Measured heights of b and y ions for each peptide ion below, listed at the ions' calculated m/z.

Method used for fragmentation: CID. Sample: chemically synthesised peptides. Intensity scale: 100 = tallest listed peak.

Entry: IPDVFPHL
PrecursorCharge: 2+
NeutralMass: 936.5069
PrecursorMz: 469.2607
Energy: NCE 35
productMz: [412.7187, 403.7134, 727.3774, 824.4301, 513.2820, 211.1441, 366.2136, 425.2395, 612.3504, 269.1608, 326.1711, 806.4196]
relInt: [100.0, 19.0, 11.0, 8.0, 4.0, 3.0, 3.0, 3.0, 3.0, 2.0, 2.0, 2.0]
ion: ["y7++", "b7++", "y6+", "y7+", "y4+", "b2+", "y3+", "b4+", "y5+", "y2+", "b3+", "b7+"]

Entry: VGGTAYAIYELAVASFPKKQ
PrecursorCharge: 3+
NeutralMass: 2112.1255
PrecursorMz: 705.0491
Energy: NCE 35
productMz: [864.4720, 782.9403, 899.9905, 979.0251, 1007.5358, 647.3875, 747.4218, 950.5144, 984.0355, 690.8797, 609.3481, 975.5622, 367.7134, 500.3191, 549.2667, 620.3038, 805.4567, 919.9880, 386.2034, 733.3879, 904.5251, 488.2847, 734.4196, 315.1663, 452.7662, 544.8268, 896.4512]
relInt: [100.0, 59.0, 58.0, 50.0, 49.0, 43.0, 17.0, 17.0, 17.0, 16.0, 10.0, 10.0, 5.0, 5.0, 5.0, 5.0, 5.0, 5.0, 4.0, 4.0, 4.0, 3.0, 3.0, 2.0, 2.0, 2.0, 2.0]
ion: ["y15++", "y14++", "y16++", "y18++", "y19++", "y5+", "y13++", "y17++", "b19++", "y12++", "y11++", "y9+", "y6++", "y4+", "b6+", "b7+", "y7+", "b18++", "b5+", "b8+", "y8+", "y9++", "y6+", "b4+", "y8++", "y10++", "b9+"]

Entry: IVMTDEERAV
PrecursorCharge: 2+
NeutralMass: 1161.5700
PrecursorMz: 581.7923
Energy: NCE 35
productMz: [950.4247, 523.2527, 475.7160, 819.3843, 560.2748, 487.7342, 213.1598, 718.3366, 974.4612, 525.2502, 474.2671, 445.2479, 603.3097, 344.2002, 345.2245, 1045.4983, 689.3174, 818.3600, 189.1234, 302.1585, 1049.4932, 359.6719]
relInt: [100.0, 96.0, 45.0, 40.0, 37.0, 25.0, 24.0, 24.0, 16.0, 15.0, 12.0, 10.0, 9.0, 8.0, 8.0, 7.0, 4.0, 4.0, 3.0, 2.0, 2.0, 1.0]
ion: ["y8+", "b9++", "y8++", "y7+", "b5+", "b8++", "b2+", "y6+", "b8+", "y9++", "y4+", "b4+", "y5+", "b3+", "y3+", "b9+", "b6+", "b7+", "y2+", "y5++", "y9+", "y6++"]